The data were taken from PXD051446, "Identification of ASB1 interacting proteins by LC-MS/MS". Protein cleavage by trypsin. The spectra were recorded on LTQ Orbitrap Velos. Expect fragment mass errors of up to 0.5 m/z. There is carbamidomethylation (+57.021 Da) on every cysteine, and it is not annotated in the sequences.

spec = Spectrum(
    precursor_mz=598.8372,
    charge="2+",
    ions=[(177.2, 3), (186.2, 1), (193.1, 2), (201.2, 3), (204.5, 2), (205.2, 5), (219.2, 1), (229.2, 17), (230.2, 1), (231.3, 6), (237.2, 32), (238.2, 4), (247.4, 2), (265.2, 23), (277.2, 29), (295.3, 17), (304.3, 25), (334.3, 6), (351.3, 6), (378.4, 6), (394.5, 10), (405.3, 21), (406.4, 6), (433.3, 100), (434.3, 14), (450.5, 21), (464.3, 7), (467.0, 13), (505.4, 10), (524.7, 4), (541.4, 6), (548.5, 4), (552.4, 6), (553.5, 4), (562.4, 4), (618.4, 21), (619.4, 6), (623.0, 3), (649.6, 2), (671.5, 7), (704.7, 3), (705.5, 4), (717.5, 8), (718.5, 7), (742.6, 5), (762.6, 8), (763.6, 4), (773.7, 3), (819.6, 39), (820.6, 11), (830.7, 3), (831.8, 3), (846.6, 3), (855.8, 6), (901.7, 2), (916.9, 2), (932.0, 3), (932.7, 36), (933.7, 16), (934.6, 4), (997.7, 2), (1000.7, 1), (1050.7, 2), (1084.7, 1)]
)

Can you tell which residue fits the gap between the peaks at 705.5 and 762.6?
The distance between the peaks is 57.1, which fits the residue mass of glycine (G), 57.0.

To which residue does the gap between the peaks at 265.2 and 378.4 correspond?
The step is 113.2; leucine or isoleucine (L/I) has residue mass 113.1 and matches it.

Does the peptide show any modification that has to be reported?
No, none to report.

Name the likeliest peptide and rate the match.
TYLGGIIQGFK (secure)

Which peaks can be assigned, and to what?
a2	237.2
b2	265.2
y2-NH3	277.2
y3-NH3	334.3
y3	351.3
b3	378.4
a5	464.3
y9(2+)	467.0
y10(2+)	548.5
y6	705.5
y7	762.6
y7 13C	763.6
y8	819.6
y8 13C	820.6
b8	846.6
y9	932.7
y9 13C	933.7
b10	1050.7

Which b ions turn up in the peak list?
b2, b3, b8 and b10.